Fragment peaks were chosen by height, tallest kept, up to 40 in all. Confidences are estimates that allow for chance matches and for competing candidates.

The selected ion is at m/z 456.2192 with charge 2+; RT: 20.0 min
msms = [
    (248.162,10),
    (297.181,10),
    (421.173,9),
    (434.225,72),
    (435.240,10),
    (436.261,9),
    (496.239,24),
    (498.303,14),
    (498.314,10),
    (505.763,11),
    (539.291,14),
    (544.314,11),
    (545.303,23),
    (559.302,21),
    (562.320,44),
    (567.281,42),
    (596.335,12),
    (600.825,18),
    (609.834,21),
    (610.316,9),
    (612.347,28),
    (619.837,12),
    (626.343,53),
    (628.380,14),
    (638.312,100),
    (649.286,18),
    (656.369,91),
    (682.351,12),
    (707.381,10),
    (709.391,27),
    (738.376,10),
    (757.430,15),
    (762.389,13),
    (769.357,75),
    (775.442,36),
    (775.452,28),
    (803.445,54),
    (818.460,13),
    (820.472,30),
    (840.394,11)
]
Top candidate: AAMAAYDAK - very high, 99%
Modifications: none
Monoisotopic mass: 910.4219 Da
Error: +2.2 ppm
Matched intensity: 25%
Backbone bonds with an ion: 5 of 8
Neutral mass: 910.424 Da
What each peak is:
496.239,y4
567.281,y5
638.312,y6
769.357,y7
840.394,y8
421.173,AAYD internal

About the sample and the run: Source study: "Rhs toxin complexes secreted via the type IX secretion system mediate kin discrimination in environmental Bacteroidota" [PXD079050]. The analysed material came from Chryseobacterium nematophagum. Sample details: material: culture supernatant (secreted proteins); genotype: wild type; time: overnight culture; extract: TCA precipitation. Proteins were proteolysed with trypsin. The mass spectrometer used for acquisition was timsTOF HT.